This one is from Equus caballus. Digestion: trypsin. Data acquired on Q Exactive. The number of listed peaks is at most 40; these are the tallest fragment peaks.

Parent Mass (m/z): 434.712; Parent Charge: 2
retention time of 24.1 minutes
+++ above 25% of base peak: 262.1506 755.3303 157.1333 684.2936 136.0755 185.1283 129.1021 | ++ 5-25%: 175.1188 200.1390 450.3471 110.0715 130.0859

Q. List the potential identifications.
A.
1) IAGSYDSR: almost certain

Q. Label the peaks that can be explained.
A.
y1+ +R	175.1188
y2+ +S	262.1506
y6+	684.2936
y7+ +A	755.3303
b2+ +IA	185.1283
a2+	157.1333
imm Y	136.0755